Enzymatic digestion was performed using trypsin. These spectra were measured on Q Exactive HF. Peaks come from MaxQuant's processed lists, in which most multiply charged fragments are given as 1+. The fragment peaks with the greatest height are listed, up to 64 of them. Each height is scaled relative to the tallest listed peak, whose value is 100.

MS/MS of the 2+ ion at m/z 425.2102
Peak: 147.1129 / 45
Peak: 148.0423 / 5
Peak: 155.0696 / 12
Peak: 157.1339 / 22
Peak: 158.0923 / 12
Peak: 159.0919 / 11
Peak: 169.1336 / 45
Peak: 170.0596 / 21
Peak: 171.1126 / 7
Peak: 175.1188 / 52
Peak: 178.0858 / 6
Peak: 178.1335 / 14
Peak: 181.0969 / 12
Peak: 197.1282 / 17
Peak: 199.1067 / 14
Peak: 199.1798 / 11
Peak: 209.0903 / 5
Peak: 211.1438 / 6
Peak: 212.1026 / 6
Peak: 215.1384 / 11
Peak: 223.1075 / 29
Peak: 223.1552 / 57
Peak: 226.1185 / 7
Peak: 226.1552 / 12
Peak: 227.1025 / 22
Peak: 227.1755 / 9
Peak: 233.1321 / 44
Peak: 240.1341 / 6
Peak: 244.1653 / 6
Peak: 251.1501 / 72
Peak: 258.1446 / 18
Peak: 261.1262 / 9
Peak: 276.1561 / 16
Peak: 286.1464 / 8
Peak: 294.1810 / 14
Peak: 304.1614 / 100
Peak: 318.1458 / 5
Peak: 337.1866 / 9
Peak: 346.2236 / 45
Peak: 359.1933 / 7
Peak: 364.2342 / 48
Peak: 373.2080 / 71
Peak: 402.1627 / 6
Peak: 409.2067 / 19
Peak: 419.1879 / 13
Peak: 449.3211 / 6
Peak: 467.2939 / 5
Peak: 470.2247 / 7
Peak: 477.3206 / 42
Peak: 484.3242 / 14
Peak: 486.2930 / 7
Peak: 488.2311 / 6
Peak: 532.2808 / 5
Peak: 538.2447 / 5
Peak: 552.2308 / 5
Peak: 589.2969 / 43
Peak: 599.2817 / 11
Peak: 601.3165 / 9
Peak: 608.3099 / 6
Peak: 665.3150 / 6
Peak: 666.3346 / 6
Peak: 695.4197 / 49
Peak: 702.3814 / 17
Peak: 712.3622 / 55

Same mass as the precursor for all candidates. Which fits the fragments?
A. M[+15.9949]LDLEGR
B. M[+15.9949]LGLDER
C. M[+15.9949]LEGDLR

Answer: B

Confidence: high
Assignments: 158.09 is y1-NH3; 175.12 is y1; 197.13 is b2-CH4SO; 233.13 is a2; 261.13 is b2; 286.15 is y2-H2O; 304.16 is y2; 318.15 is b3; 402.16 is y3-NH3; 419.19 is y3; 532.28 is y4; 589.30 is y5; 702.38 is y6